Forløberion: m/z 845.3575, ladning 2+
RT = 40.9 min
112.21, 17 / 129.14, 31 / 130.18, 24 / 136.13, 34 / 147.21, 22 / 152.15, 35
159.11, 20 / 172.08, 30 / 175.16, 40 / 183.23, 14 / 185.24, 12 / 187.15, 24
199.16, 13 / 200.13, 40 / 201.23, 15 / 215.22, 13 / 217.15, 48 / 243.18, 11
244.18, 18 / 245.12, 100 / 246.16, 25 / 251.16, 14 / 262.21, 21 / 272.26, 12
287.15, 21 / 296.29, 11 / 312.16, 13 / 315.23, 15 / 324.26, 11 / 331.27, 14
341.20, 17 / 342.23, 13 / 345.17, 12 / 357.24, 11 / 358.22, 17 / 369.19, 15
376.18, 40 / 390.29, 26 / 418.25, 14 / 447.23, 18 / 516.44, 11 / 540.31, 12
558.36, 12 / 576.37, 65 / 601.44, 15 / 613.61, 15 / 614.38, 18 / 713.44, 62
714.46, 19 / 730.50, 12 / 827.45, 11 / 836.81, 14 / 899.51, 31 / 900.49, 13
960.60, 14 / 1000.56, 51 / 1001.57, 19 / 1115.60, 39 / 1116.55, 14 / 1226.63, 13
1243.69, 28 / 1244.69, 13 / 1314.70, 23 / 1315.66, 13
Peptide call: DEMAQDTWHWQSR (0.99)
PTMs: none
Chemical formula: C72H100N22O24S
Monoisotopic mass: 1688.7002 Da
Source protein: UDP-glucose 4-epimerase (galE, P09147)
Neutral mass: 1688.700 Da
Cleavage: one end was not made by the enzyme
Assigned peaks: imm. W 159.11; y1 175.16; a2 217.15; y2-H2O 244.18; b2 245.12; y2 262.21; b3-H2O 358.22; b3 376.18; y3 390.29; b4 447.23; y4 576.37; y5 713.44; y5 isotope 714.46; y6 899.51; y6 isotope 900.49; y7 1000.56; y7 isotope 1001.57; y8 1115.60; y8 isotope 1116.55; y9-NH3 1226.63; y9 1243.69; y9 isotope 1244.69; y10 1314.70; y10 isotope 1315.66

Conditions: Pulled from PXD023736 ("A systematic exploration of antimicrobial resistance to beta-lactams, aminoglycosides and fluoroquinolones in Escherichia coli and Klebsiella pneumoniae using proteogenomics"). Sample species: Escherichia coli. Sample details: material: cell pellet; medium: Mueller-Hinton II broth; time: overnight culture. Cleaved with trypsin. Tandem mass spectra were obtained on Orbitrap Fusion Lumos by means of HCD fragmentation. MS2 resolution: low (0.5 m/z tolerance).